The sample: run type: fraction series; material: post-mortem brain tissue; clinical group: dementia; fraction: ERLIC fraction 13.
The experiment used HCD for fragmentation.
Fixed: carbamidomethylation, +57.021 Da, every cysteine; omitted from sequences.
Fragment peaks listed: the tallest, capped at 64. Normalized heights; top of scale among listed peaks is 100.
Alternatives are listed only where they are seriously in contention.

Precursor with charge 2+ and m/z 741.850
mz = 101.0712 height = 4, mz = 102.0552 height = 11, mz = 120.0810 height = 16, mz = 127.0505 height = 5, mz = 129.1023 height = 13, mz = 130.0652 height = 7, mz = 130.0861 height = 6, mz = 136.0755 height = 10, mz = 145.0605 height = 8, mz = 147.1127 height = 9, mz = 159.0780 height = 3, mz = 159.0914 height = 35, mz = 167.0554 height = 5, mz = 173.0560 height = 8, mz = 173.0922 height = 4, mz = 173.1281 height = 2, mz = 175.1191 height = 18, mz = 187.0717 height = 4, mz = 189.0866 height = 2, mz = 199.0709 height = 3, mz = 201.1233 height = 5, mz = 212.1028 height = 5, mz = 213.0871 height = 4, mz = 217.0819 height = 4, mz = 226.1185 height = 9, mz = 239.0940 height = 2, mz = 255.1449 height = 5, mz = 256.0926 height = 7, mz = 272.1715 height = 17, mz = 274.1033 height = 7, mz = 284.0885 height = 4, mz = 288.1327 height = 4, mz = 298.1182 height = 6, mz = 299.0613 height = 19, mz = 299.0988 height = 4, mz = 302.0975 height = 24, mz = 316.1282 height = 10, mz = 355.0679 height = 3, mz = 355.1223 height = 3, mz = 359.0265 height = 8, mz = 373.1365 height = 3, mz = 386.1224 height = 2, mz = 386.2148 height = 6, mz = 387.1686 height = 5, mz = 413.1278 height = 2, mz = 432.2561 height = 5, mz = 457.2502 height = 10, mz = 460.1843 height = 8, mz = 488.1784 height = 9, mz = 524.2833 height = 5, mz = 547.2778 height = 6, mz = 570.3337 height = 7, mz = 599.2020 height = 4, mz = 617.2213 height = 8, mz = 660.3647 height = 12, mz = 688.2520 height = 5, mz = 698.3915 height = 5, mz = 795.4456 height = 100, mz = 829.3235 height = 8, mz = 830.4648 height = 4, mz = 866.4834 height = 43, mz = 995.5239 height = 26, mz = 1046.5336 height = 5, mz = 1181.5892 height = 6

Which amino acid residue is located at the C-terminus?
It is arginine (R).

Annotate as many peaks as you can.
y7 at 795.45 | y8 at 866.48 | Imm-W at 159.09 | y9 at 995.52 | b3 at 302.10 | y1 at 175.12 | y2 at 272.17 | Imm-E at 102.06 | EW internal at 316.13 | y4 at 457.25 | PQ internal at 226.12 | b4 at 488.18 | b2 at 173.06 | a2 at 145.06 | a4 at 460.18 | b5 at 617.22 | y5 at 570.33 | a3 at 274.10 | y3 at 386.21 | y10 at 1181.59 | EW-H2O internal at 298.12 | b6 at 688.25 | NP internal at 212.10 | PQIAN internal at 524.28 | WEA internal at 387.17 | y2-NH3 at 255.14 | y6 at 698.39 | EW-CO internal at 288.13 | b5-H2O at 599.20 | Imm-Q at 101.07 | GE internal at 187.07 | b3-H2O at 284.09 | GE-CO internal at 159.08

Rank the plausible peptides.
DGEWEAPQIANPR (prob. 0.99)

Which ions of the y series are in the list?
y1, y2, y3, y4, y5, y6, y7, y8, y9 and y10.

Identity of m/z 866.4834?
The peak at m/z 866.4834 comes from y8, that is, the last 8 residues (APQIANPR), charge 1+.